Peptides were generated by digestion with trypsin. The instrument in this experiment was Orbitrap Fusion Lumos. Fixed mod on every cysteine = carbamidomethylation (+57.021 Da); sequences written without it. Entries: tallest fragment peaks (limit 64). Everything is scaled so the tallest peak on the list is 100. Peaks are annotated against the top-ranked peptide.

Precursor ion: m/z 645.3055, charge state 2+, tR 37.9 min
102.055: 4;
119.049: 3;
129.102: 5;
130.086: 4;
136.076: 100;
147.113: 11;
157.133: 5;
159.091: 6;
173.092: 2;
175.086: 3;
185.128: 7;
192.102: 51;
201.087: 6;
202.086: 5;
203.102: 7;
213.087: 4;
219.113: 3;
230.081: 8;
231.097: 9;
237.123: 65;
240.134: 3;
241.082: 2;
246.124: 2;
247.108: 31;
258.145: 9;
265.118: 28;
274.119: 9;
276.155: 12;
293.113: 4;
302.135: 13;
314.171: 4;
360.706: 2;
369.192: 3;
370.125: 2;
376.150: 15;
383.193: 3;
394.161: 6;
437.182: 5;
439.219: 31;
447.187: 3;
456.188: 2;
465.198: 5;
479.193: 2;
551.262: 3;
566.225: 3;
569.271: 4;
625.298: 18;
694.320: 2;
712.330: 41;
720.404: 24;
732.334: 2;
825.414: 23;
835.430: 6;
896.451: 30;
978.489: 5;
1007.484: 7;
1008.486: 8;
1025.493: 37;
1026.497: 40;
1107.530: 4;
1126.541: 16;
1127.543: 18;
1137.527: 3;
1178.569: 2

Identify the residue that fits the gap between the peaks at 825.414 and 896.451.
Gap: 71.037 | Match: alanine (A) | Residue mass: 71.037

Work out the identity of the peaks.
147.113 y1+ +K | 276.155 y2+ +E | 439.219 y3+ +Y | 625.298 y4+ +W | 712.330 y5+ +S | 825.414 y6+ +L | 896.451 y7+ +A | 1025.493 y8+ +E | 1126.541 y9+ +T | 265.118 b2+ +YT | 394.161 b3+ +E | 465.198 b4+ +A | 129.102 y1-H2O+ | 130.086 y1-NH3+ | 258.145 y2-H2O+ | 694.320 y5-H2O+ | 1007.484 y8-H2O+ | 247.108 b2-H2O+ | 376.150 b3-H2O+ | 447.187 b4-H2O+ | 237.123 a2+ | 157.133 int. AL-CO | 173.092 int. EA-CO | 185.128 int. AL | 201.087 int. EA | 203.102 int. TE-CO | 213.087 int. TE-H2O | 231.097 int. TE | 246.124 int. SW-CO | 274.119 int. SW | 293.113 int. YE | 302.135 int. TEA | 314.171 int. EAL | 437.182 int. SWY | 479.193 int. WYE | 566.225 int. SWYE | 102.055 imm. E | 136.076 imm. Y | 159.091 imm. W | 1008.486 y8-H2O+ isotope | 1026.497 y8+ isotope | 1127.543 y9+ isotope

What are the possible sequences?
1. YTEALSWYEK, probability 0.99

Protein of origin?
Tetratricopeptide repeat protein (CUC04_04770, A0A2G9IG65), residues 185 to 194; the same sequence is also encoded elsewhere (other genes: 9).